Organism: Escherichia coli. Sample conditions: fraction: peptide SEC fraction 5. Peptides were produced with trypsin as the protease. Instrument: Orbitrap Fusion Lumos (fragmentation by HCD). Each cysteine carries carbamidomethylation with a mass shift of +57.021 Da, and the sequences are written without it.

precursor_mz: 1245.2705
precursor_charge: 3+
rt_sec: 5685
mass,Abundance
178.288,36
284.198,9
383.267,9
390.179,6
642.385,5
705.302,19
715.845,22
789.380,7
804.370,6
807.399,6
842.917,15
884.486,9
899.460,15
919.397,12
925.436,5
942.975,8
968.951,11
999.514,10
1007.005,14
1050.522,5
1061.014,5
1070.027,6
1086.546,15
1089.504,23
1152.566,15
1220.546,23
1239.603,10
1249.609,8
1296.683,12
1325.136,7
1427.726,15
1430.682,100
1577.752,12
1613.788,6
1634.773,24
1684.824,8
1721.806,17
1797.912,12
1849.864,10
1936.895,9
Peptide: LAVVSTANQDSPLMGEAISGASGFPIMGLDVWEHAY, probability 99%
Modified residues: none | Mass error: +2.5 ppm | Matched intensity: 76% | Bond coverage: 22 of 35 | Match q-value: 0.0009 | Peptide ends: one end was not made by the enzyme | Order not shown by the fragments: L1-V3, S5-A7, N8-Q9, P12-L13, G15-E16, G20-A21, P25-I26, G28-L29, W32-E33, H34-Y36
Peak identities: 1430.682 y12; 1634.773 y14; 1220.546 y10; 1089.504 y9; 715.845 y12^2; 705.302 y5; 1721.806 y15; 1086.546 b11; 1427.726 b14; 919.397 y7; 1797.912 b18; 1296.683 b13; 1577.752 y13; 968.951 y18^2; 1239.603 precursor-NH3^3; 1849.864 y17; 999.514 b10; 884.486 b9; 1936.895 y18; 383.267 b4; 284.198 b3; 1684.824 b17; 789.380 y13^2; 804.370 y6; 1613.788 b16; 390.179 y3; 1061.014 y20^2; 925.436 y17^2; 642.385 b7